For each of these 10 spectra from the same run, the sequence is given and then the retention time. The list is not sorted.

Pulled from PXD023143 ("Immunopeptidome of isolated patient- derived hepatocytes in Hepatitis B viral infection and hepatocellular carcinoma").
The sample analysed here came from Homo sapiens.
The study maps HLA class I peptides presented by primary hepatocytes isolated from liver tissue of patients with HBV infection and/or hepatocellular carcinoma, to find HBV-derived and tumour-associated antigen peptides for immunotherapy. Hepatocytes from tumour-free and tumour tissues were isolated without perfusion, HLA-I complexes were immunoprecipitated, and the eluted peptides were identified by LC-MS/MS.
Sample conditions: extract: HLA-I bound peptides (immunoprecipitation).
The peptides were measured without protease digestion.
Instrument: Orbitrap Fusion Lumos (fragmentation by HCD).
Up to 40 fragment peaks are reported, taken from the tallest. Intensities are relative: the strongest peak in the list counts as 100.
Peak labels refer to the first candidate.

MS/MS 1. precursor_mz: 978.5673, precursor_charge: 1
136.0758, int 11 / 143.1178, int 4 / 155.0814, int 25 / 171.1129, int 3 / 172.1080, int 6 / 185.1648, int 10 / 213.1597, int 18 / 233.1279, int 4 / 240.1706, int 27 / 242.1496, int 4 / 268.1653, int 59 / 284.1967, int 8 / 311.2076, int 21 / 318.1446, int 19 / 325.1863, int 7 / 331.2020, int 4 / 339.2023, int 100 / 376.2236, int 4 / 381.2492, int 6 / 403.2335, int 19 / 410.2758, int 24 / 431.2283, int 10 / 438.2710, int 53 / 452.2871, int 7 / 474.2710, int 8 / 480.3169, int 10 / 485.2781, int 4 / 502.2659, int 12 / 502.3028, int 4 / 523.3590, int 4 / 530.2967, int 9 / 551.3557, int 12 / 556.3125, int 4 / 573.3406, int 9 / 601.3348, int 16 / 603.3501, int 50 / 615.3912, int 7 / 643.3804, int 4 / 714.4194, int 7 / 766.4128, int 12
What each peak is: 603.3501 = y6, 766.4128 = y7 +Y, 213.1597 = b2 +IV, 376.2236 = b3 +Y, 530.2967 = b5 +PG, 643.3804 = b6 +I, 714.4194 = b7 +A, 185.1648 = a2, 502.3028 = a5, 136.0758 = imm. Y
Best candidate: IVYPGIAVF (prob. 99%)
RT: 97.5 min

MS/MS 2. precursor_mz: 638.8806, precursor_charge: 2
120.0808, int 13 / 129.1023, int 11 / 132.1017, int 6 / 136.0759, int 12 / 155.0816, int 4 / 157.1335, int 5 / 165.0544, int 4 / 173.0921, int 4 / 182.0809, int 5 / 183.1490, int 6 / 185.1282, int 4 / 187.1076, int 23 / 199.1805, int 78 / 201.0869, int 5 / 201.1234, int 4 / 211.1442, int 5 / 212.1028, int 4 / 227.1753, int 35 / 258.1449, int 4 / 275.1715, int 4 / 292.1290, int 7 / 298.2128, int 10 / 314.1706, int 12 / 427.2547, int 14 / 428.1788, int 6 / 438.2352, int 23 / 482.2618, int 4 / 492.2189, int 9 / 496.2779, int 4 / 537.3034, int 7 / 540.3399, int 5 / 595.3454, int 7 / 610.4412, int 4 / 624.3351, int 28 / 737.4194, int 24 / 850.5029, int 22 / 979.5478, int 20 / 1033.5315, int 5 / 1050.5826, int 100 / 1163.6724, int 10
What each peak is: 275.1715 = y2 +QK, 438.2352 = y3 +Y, 537.3034 = y4 +V, 624.3351 = y5 +S, 737.4194 = y6 +L, 850.5029 = y7 +I, 979.5478 = y8 +E, 1050.5826 = y9 +A, 1163.6724 = y10 +I, 227.1753 = b2 +II, 298.2128 = b3 +A, 427.2547 = b4 +E, 540.3399 = b5 +I, 129.1023 = y1-H2O, 258.1449 = y2-NH3, 199.1805 = a2, 157.1335 = internal-IA-CO, 173.0921 = internal-AE-CO, 185.1282 = internal-IA, 187.1076 = internal-SV, 201.0869 = internal-AE, 201.1234 = internal-LS, 292.1290 = internal-YQ, 314.1706 = internal-IAE, 136.0759 = imm. Y
Best candidate: IIAEILSVYQK (prob. 99%)
RT: 78.7 min

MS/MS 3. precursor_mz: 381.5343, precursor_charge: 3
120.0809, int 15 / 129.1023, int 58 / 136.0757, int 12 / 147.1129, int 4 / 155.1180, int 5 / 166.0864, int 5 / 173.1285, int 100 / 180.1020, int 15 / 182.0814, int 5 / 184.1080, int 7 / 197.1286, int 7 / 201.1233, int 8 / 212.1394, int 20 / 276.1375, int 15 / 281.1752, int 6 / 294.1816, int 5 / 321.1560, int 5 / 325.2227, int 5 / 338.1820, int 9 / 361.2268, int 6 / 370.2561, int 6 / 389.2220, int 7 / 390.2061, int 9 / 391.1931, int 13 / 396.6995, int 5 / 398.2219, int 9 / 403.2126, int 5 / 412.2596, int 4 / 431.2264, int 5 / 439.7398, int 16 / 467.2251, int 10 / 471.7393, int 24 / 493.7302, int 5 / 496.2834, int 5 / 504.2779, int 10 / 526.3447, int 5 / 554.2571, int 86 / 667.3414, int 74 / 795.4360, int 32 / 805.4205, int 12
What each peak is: 182.0814 = y1 +Y, 338.1820 = y2 +R, 467.2251 = y3 +E, 554.2571 = y4 +S, 667.3414 = y5 +I, 795.4360 = y6 +K, 398.2219 = y6++, 471.7393 = y7++ +M[+15.9949], 201.1233 = b2 +SL, 805.4205 = b7, 403.2126 = b7++, 321.1560 = y2-NH3, 439.7398 = y7-CH4SO++, 173.1285 = a2, 276.1375 = internal-M[+15.9949]K, 389.2220 = internal-LM[+15.9949]K, 136.0757 = imm. Y
Best candidate: SLM[+15.9949]KISERY (prob. 99%)
RT: 39.7 min

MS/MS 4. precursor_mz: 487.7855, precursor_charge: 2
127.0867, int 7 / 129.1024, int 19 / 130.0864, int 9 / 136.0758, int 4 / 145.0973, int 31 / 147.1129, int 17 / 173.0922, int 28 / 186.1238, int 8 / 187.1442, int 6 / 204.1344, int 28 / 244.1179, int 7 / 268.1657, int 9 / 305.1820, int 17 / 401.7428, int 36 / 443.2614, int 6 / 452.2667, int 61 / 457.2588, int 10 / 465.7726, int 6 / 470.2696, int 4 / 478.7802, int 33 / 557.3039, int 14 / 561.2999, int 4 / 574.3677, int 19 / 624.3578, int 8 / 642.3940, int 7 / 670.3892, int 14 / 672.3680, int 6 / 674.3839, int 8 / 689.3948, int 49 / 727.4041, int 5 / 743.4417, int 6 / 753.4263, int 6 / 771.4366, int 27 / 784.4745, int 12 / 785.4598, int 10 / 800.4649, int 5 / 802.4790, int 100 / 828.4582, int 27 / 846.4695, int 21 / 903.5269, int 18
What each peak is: 147.1129 = y1 +K, 204.1344 = y2 +G, 305.1820 = y3 +T, 574.3677 = y5 +RI, 689.3948 = y6 +D, 802.4790 = y7 +L, 401.7428 = y7++, 903.5269 = y8 +T, 452.2667 = y8++, 173.0922 = b2 +AT, 557.3039 = b5 +LDR, 670.3892 = b6 +I, 771.4366 = b7 +T, 828.4582 = b8 +G, 129.1024 = y1-H2O, 130.0864 = y1-NH3, 186.1238 = y2-H2O, 672.3680 = y6-NH3, 784.4745 = y7-H2O, 785.4598 = y7-NH3, 443.2614 = y8-H2O++, 268.1657 = b3-H2O, 753.4263 = b7-H2O, 145.0973 = a2, 642.3940 = a6, 743.4417 = a7, 800.4649 = a8, 478.7802 = precursor-H2O++
Best candidate: ATLDRITGK (prob. 99%)
RT: 36.8 min

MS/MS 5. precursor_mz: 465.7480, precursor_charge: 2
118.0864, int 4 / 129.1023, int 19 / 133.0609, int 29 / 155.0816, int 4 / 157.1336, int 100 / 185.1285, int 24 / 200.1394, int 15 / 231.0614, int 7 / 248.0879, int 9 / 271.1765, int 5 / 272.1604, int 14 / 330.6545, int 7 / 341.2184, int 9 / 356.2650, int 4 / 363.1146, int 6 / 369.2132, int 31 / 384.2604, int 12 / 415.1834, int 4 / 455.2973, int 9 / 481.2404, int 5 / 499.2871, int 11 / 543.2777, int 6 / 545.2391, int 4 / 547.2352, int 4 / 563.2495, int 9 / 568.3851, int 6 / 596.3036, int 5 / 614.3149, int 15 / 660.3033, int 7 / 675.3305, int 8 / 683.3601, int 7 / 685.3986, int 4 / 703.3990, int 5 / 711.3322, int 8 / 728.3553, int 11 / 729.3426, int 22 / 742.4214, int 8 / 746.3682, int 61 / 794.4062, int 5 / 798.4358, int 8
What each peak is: 133.0609 = y1 +N, 248.0879 = y2 +D, 363.1146 = y3 +D, 547.2352 = y5 +AI, 675.3305 = y6 +K, 746.3682 = y7 +A, 185.1285 = b2 +AI, 384.2604 = b4 +AK, 455.2973 = b5 +A, 568.3851 = b6 +I, 798.4358 = b8 +DD, 231.0614 = y2-NH3, 728.3553 = y7-H2O, 729.3426 = y7-NH3, 157.1336 = a2, 356.2650 = a4, 200.1394 = internal-AK, 271.1765 = internal-AKA, 415.1834 = internal-AIDD
Best candidate: AIAKAIDDN (prob. 99%)
Apparently also in the isolation window: M[+15.9949]TDKAPPGV (2+), giving 118.0864 = y1, 272.1604 = y3, 369.2132 = y4, 563.2495 = b5, 660.3033 = b6
RT: 33.9 min

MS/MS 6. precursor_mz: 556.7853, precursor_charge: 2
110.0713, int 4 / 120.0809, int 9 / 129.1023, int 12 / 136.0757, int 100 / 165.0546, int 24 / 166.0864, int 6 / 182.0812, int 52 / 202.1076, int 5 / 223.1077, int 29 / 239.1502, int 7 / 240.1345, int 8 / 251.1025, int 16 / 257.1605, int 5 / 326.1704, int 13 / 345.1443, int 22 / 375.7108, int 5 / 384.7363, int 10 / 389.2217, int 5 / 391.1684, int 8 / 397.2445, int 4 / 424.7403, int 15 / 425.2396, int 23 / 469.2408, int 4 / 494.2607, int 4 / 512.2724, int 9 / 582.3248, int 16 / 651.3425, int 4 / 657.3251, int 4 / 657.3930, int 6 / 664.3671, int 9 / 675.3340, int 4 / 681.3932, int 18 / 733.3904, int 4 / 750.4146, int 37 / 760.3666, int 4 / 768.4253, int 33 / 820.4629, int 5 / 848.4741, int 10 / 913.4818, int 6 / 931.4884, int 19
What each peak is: 182.0812 = y1 +Y, 345.1443 = y2 +Y, 257.1605 = b2 +KQ, 469.2408 = b4 +PD, 582.3248 = b5 +L, 681.3932 = b6 +V, 768.4253 = b7 +S, 931.4884 = b8 +Y, 239.1502 = b2-H2O, 240.1345 = b2-NH3, 664.3671 = b6-NH3, 750.4146 = b7-H2O, 375.7108 = b7-H2O++, 913.4818 = b8-H2O, 223.1077 = internal-SY-CO, 251.1025 = internal-SY, 326.1704 = internal-PDL, 425.2396 = internal-PDLV, 512.2724 = internal-PDLVS, 675.3340 = internal-PDLVSY, 136.0757 = imm. Y
Best candidate: KQPDLVSYY (prob. 99%)
RT: 60.6 min

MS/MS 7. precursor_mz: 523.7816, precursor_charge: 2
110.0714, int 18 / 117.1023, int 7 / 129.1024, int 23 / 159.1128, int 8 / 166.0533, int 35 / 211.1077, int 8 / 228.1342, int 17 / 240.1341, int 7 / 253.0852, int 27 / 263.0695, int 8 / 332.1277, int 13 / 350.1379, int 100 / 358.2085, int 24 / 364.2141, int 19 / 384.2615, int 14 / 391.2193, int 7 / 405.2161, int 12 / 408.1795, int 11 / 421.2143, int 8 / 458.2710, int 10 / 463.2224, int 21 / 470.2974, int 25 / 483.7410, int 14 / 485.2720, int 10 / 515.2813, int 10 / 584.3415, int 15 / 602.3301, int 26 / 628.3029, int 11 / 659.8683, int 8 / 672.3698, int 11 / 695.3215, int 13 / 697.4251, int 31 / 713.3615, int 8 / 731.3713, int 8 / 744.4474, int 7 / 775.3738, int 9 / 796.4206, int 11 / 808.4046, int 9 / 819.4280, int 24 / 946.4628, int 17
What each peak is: 166.0533 = y1 +M[+15.9949], 253.0852 = y2 +S, 350.1379 = y3 +P, 463.2224 = y4 +L, 819.4280 = y7 +KEV, 228.1342 = b2 +VQ, 485.2720 = b4 +KE, 584.3415 = b5 +V, 697.4251 = b6 +L, 332.1277 = y3-H2O, 211.1077 = b2-NH3, 470.2974 = internal-KEVL
Best candidate: VQKEVLPSM[+15.9949] (prob. 99%)
Apparently also in the isolation window: VSQEPFPNK (2+), giving 358.2085 = y3, 602.3301 = y5, 731.3713 = y6, 946.4628 = y8
RT: 39.7 min

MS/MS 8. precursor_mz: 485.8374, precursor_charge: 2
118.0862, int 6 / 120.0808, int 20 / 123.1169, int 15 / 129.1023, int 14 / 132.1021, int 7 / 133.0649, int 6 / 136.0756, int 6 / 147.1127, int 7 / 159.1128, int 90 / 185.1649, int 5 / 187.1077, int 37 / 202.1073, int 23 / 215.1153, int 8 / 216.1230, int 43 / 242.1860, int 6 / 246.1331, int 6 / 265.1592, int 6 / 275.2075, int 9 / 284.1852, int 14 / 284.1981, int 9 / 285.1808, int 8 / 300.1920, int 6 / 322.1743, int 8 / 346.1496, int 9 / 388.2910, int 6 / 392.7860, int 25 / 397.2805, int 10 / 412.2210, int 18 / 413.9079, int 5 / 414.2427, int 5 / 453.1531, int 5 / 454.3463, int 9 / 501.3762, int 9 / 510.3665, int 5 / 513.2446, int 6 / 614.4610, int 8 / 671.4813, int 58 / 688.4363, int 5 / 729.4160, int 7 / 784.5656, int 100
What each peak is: 147.1127 = y1 +K, 275.2075 = y2 +K, 388.2910 = y3 +L, 501.3762 = y4 +L, 614.4610 = y5 +L, 671.4813 = y6 +G, 784.5656 = y7 +L, 392.7860 = y7++, 187.1077 = b2 +SV, 300.1920 = b3 +L, 129.1023 = y1-H2O, 159.1128 = a2, 242.1860 = internal-LK, 284.1981 = internal-LGL, 397.2805 = internal-LGLL
Best candidate: SVLGLLLKK (prob. 99%)
RT: 72.2 min

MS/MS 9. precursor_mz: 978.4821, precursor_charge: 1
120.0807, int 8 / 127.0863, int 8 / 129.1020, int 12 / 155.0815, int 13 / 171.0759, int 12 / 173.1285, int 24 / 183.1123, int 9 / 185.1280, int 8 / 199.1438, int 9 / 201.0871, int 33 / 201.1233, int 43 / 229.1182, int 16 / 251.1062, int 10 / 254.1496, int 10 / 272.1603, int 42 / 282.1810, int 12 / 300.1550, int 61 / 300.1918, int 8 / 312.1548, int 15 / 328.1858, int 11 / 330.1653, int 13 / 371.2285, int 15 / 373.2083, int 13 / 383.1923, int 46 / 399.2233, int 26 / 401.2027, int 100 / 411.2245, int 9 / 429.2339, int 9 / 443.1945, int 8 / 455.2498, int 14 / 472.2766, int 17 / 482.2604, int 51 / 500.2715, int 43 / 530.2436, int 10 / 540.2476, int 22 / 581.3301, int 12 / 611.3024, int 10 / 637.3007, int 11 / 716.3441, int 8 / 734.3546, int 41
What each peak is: 251.1062 = y2 +TM, 201.1233 = b2 +TV, 272.1603 = b3 +A, 401.2027 = b4 +E, 500.2715 = b5 +V, 383.1923 = b4-H2O, 482.2604 = b5-H2O, 581.3301 = b6-H2O, 173.1285 = a2, 373.2083 = a4, 472.2766 = a5, 199.1438 = internal-VV, 201.0871 = internal-AE, 229.1182 = internal-EV, 300.1550 = internal-VAE, 312.1548 = internal-VET-H2O, 328.1858 = internal-EVV, 330.1653 = internal-VET, 399.2233 = internal-VAEV, 429.2339 = internal-VVET
Best candidate: TVAEVVETM (prob. 99%)
RT: 68.9 min

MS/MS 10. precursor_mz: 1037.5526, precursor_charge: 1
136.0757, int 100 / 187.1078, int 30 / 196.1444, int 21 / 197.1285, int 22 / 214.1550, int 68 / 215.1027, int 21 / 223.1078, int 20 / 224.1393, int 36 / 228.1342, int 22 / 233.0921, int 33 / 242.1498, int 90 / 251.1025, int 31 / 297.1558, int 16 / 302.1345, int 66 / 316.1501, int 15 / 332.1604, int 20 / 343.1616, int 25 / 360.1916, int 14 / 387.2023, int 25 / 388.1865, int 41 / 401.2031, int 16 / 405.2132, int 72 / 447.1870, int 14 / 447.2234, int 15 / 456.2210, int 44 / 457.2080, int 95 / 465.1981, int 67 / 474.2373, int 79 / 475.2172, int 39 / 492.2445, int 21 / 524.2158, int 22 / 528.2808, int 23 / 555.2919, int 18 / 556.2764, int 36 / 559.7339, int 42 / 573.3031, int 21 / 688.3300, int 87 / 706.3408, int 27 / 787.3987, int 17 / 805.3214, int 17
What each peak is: 242.1498 = b2 +QL, 405.2132 = b3 +Y, 492.2445 = b4 +S, 706.3408 = b6 +VD, 474.2373 = b4-H2O, 475.2172 = b4-NH3, 573.3031 = b5-H2O, 688.3300 = b6-H2O, 787.3987 = b7-H2O, 214.1550 = a2, 187.1078 = internal-SV, 215.1027 = internal-VD, 223.1078 = internal-YS-CO, 233.0921 = internal-YS-H2O, 251.1025 = internal-YS, 302.1345 = internal-SVD, 316.1501 = internal-DVT, 401.2031 = internal-SVDV, 465.1981 = internal-YSVD, 136.0757 = imm. Y
Best candidate: QLYSVDVTL (prob. 99%)
RT: 83.1 min